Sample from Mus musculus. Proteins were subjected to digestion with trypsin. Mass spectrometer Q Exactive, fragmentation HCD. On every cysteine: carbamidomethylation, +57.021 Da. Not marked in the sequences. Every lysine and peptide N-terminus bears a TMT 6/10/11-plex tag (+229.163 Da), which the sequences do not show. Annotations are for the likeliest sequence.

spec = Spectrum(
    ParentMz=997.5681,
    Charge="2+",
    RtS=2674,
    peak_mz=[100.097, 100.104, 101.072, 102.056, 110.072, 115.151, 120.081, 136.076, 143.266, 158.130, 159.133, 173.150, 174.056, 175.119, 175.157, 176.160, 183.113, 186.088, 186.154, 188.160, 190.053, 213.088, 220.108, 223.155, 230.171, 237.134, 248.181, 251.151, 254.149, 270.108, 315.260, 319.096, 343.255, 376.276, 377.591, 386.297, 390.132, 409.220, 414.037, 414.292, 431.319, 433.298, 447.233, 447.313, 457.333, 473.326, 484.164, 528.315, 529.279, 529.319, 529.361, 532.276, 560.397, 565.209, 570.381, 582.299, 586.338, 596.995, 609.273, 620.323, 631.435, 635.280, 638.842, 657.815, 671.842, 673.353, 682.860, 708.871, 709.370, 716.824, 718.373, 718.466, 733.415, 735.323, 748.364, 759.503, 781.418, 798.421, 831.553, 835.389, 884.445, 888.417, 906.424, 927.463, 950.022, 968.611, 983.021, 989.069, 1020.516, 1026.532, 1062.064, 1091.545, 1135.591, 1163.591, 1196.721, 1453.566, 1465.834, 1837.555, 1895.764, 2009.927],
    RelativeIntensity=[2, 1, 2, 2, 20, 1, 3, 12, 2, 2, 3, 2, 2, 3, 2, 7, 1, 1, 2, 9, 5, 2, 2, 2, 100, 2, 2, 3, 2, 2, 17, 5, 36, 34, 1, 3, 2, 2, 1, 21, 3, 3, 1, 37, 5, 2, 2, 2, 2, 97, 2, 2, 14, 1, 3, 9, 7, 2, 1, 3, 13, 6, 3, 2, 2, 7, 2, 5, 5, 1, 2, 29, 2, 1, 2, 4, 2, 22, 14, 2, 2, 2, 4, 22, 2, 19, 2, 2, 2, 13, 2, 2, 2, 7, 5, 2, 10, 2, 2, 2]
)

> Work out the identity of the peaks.
y(1)	376.28
y(2)	447.31
y(3)	560.40
y(4)	631.44
y(5)	718.47
y(6)	831.55
y(7)	968.61
y(9)	1196.72
y(12)	1465.83
y(12)++	733.42
b(1)	343.26
b(2)	414.29
b(3)	529.32
b(4)	586.34
b(6)	798.42
b(7)	927.46
b(8)	1026.53
b(9)	1163.59
b(9)++	582.30
b(10)++	638.84
b(11)-H2O++	673.35
b(12)-H2O++	708.87
a(1)	315.26
a(2)	386.30
a(9)	1135.59
PD internal	213.09
HL-CO internal	223.16
VH internal	237.13
HL internal	251.15
DGP internal	270.11
HLSA internal	409.22
E immonium	102.06
H immonium	110.07
tag ion	230.17
b(12)-H2O++ iso1	709.37

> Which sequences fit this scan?
LADGPDEVHLSAIAK, 0.99

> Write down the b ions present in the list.
b1, b2, b3, b4, b6, b7, b8, b9 and b10.

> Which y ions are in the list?
y1, y2, y3, y4, y5, y6, y7, y9 and y12.